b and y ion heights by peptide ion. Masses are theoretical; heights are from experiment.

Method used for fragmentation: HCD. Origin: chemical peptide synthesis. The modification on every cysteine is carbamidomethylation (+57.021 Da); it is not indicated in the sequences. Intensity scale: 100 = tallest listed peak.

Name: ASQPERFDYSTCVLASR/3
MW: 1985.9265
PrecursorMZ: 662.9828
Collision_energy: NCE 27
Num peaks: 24
159.08 3 b2
175.12 5 y1
262.15 2 y2
287.14 2 b3
333.19 8 y3
353.19 3 y6^2
403.71 3 y7^2
446.27 20 y4
545.34 14 y5
547.75 1 b9^2
705.37 16 y6
737.86 2 y12^2
802.38 2 y13^2
806.42 10 y7
850.91 100 y14^2
893.45 7 y8
906.91 3 b16^2
914.94 8 y15^2
931.43 5 b8
958.45 1 y16^2
1056.51 3 y9
1094.49 6 b9
1181.52 3 b10
1282.57 2 b11

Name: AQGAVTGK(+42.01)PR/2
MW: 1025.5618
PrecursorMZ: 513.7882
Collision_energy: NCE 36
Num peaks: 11
175.12 2 y1
200.10 26 b2
257.12 26 b3
272.17 10 y2
328.16 6 b4
442.28 3 y3
499.30 26 y4
600.35 62 y5
699.41 40 y6
770.45 14 y7
827.47 100 y8

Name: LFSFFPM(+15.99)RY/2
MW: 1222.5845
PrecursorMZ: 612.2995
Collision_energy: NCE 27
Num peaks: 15
261.16 31 b2
291.64 2 y4^2
338.18 2 y2
348.19 12 b3
365.17 6 y5^2
482.22 1 y7^2
485.22 2 y3
495.26 4 b4
555.76 3 y8^2
582.27 71 y4
642.33 2 b5
729.34 40 y5
876.41 25 y6
963.44 100 y7
1110.51 11 y8

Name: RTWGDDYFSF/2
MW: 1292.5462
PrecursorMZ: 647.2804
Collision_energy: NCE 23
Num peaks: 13
166.09 39 y1
253.12 79 y2
258.16 2 b2
400.19 7 y3
444.24 2 b3
447.69 4 b7^2
521.22 11 b8^2
564.74 22 b9^2
616.28 3 b5
731.31 10 b6
894.37 51 b7
1041.44 100 b8
1128.47 32 b9